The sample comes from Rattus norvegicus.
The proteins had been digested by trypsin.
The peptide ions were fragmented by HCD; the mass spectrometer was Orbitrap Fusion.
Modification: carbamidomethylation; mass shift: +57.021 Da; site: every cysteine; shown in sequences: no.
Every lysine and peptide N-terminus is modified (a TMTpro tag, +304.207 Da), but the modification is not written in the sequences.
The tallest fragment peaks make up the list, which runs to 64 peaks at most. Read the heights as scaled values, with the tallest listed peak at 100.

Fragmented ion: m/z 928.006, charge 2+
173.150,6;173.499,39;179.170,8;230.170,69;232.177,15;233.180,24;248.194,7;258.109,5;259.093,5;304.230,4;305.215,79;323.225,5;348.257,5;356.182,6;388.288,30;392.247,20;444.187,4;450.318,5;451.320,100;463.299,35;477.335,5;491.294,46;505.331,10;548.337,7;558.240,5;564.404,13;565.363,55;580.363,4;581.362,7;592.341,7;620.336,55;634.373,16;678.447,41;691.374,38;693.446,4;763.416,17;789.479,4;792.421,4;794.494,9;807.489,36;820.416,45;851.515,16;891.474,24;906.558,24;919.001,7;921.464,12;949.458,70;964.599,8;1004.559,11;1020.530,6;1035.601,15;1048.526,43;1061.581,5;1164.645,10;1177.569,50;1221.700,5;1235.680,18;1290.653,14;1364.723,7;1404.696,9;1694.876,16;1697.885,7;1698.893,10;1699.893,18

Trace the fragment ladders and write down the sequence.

The precursor ion at m/z 928.006 carries charge 2+, so its neutral mass is 1853.997 Da.

y ions in order from the C-terminus, measured from water plus a proton (19.018):
y1 451.320: +432.302 = K(+304.21)
y2 565.363: +114.043 = N
y3 678.447: +113.084 = L/I
y4 807.489: +129.042 = E
y5 906.558: +99.069 = V
y6 1035.601: +129.043 = E
y7 1164.645: +129.044 = E
y8 1235.680: +71.035 = A
y9 1364.723: +129.043 = E
Subtract the last y ion from the whole peptide (MH+): 490.28 = W with the terminal +304.21

b fragments, read from the N-terminus, starting with one proton (1.007):
b1 491.294: +490.287 = W with the terminal +304.21
b2 620.336: +129.042 = E
b3 691.374: +71.038 = A
b4 820.416: +129.042 = E
b5 949.458: +129.042 = E
b6 1048.526: +99.068 = V
b7 1177.569: +129.043 = E
b8 1290.653: +113.084 = L/I
b9 1404.696: +114.043 = N
MH+ less water exceeds the last b ion by 432.30, corresponding to K(+304.21)

The peptide matched here is WEAEEVELNK; its mass is calculated as 1854.002 Da. The steps do not tell L from I, so the letters chosen there are not shown by the ladders.

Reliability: 99%
Fragment matches: 451.320 y1 | 305.215 cleaved tag | 949.458 b5 | 565.363 y2 | 620.336 b2 | 1177.569 b7 | 491.294 b1 | 820.416 b4 | 1048.526 b6 | 678.447 y3 | 691.374 b3 | 807.489 y4 | 463.299 a1 | 906.558 y5 | 1235.680 y8 | 1035.601 y6 | 1290.653 b8 | 921.464 a5 | 1164.645 y7 | 1404.696 b9 | 919.001 precursor-18^2 | 1364.723 y9 | 548.337 y2-17 | 592.341 a2 | 1020.530 a6 | 259.093 internal EE | 789.479 y4-18 | 792.421 a4